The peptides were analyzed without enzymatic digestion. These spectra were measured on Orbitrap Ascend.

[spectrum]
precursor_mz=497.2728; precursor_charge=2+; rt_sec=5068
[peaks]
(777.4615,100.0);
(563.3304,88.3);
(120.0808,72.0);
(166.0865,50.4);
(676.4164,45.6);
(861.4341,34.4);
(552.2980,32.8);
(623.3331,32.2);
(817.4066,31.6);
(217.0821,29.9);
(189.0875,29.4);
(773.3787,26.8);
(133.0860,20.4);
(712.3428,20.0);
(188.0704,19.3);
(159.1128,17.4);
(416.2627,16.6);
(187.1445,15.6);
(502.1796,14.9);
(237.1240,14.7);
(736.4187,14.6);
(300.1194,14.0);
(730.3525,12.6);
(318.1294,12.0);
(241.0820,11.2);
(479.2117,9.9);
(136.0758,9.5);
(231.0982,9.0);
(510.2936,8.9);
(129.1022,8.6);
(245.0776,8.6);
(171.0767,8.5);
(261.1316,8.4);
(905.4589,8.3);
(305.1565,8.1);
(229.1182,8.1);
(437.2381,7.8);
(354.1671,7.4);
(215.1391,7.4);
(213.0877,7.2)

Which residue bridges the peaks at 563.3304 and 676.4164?
Gap of 113.0860 observed, consistent with residue mass 113.0841 for leucine or isoleucine (L/I).

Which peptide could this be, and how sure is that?
  SETLFQRL, probability 0.98

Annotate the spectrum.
{"120.0808": "imm F", "187.1445": "internal TL-CO", "189.0875": "a2", "213.0877": "internal ET-H2O", "215.1391": "internal TL", "217.0821": "b2", "231.0982": "internal ET", "300.1194": "b3-H2O", "318.1294": "b3", "416.2627": "y3", "563.3304": "y4", "676.4164": "y5", "777.4615": "y6"}

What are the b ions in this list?
b2 and b3.

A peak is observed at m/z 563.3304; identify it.
The ion observed at m/z 563.3304 is y4. It represents the last 4 residues (FQRL), charge 1+.

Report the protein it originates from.
Phosphatidylinositol 3,4,5-trisphosphate 5-phosphatase 1 (INPP5D, Q92835), residues 161 to 168.

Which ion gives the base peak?
The peak at m/z 777.4615 belongs to y6, i.e. the last 6 residues (TLFQRL), charge 1+.